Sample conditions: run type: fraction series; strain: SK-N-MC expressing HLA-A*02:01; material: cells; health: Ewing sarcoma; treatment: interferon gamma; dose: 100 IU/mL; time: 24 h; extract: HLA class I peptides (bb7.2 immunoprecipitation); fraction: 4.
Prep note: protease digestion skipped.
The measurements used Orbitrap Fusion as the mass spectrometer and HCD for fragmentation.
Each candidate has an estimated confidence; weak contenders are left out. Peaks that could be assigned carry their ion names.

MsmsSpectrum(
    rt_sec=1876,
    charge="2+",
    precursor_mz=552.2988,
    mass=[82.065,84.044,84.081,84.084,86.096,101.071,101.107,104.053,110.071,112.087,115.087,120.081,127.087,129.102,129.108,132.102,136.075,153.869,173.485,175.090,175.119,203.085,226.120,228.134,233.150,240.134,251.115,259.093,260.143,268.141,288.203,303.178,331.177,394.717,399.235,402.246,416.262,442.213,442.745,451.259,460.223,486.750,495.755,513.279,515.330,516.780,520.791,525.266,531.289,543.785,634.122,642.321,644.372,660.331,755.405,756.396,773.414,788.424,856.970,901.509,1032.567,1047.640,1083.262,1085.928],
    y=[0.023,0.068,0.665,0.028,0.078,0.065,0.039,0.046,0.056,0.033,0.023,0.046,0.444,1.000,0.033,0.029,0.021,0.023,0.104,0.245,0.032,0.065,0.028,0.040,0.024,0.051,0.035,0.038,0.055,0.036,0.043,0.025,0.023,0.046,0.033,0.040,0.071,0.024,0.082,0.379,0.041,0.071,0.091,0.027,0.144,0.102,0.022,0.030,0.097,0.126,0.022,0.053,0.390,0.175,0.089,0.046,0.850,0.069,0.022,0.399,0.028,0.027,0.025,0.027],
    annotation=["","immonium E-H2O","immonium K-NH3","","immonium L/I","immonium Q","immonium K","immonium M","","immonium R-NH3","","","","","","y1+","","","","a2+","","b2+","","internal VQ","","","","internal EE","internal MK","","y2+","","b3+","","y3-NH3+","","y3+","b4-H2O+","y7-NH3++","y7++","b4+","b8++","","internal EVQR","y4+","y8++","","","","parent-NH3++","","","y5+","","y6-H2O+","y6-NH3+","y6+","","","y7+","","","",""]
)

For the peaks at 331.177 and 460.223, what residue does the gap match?
With a residue mass of 129.043, glutamate (E) matches the gap of 129.046.

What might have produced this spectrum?
AMKEEVQRL (prob. 99%)

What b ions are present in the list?
b2, b3, b4 and b8.

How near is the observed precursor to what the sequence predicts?
The error is +2.3 ppm, given a calculated m/z of 552.2975.